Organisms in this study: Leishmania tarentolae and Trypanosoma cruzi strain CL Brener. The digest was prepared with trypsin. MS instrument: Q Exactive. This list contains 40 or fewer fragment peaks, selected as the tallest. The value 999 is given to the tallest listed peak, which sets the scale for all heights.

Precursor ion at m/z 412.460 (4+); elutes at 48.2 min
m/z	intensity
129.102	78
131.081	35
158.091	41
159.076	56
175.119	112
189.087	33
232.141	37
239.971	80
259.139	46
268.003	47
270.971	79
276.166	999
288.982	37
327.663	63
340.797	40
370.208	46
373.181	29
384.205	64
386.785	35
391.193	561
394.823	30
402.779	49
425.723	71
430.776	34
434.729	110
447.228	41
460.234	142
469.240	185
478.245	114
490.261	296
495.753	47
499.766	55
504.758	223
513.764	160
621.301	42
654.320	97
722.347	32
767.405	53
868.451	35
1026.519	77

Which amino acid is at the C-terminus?
Arginine (R).

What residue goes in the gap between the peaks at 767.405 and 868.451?
The interval measures 101.046 and matches threonine (T), residue mass 101.048.

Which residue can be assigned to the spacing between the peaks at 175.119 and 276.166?
The gap equals 101.047 and corresponds to threonine (T), which has a residue mass of 101.048.

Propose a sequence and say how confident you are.
TGKTEHLTSAMVDTR
Conf.: firm, 99%

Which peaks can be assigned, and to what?
y1 at 175.12, y2 at 276.17, y3 at 391.19, y4 at 490.26, y5 at 621.30, b2 at 159.08, b6 at 654.32, b6++ at 327.66, b7 at 767.41, b7++ at 384.21, b8 at 868.45, b8++ at 434.73, b9++ at 478.25, b10 at 1026.52, b10++ at 513.76, y1-NH3 at 158.09, y3-H2O at 373.18, b4-H2O at 370.21, b8-H2O++ at 425.72, b9-H2O++ at 469.24, b10-H2O++ at 504.76, a2 at 131.08, internal TS at 189.09

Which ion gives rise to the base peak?
At m/z 276.166 the ion is y2, which denotes the last 2 residues (TR), charge 1+.

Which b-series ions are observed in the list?
b2, b6, b7, b8, b9 and b10.

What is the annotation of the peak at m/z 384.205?
Peak m/z 384.205 -> b7++: the first 7 residues (TGKTEHL), charge 2+.